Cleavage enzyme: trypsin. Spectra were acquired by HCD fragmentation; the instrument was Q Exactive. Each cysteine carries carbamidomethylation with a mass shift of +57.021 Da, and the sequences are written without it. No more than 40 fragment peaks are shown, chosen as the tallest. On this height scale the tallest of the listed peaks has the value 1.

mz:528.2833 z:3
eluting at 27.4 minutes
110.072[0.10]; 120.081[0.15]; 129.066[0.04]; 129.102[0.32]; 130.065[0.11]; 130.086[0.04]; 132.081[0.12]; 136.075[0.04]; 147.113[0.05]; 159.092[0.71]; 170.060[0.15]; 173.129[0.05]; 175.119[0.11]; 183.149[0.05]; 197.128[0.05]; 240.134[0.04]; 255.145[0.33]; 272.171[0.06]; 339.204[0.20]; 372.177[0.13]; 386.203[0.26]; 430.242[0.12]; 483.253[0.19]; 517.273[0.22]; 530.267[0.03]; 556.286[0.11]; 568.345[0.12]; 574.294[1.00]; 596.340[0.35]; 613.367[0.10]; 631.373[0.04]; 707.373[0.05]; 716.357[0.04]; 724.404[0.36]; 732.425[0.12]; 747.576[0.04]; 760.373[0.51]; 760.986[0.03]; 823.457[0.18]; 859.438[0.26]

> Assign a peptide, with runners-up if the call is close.
KEGAPLQVWGSGTPR
Confidence in the match: 0.99

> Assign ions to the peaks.
129.07: internal-GA | 159.09: imm. W | 175.12: y1 | 240.13: b2-H2O | 255.15: y2-NH3 | 272.17: y2 | 339.20: internal-PLQ | 372.18: y7-NH3^2 | 386.20: b4 | 430.24: y4 | 483.25: b5 | 517.27: y5 | 556.29: y6-H2O | 568.35: a6 | 574.29: y6 | 596.34: b6 | 707.37: b7-NH3 | 724.40: b7 | 760.37: y7 | 859.44: y8

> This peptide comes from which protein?
GDP-L-fucose synthase (fcl, A0ABM3EGN2), residues 207 to 221.

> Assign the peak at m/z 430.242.
The identity of the m/z 430.242 peak is y4: the last 4 residues (GTPR), charge 1+.

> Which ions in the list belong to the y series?
y1, y2, y4, y5, y6, y7 and y8.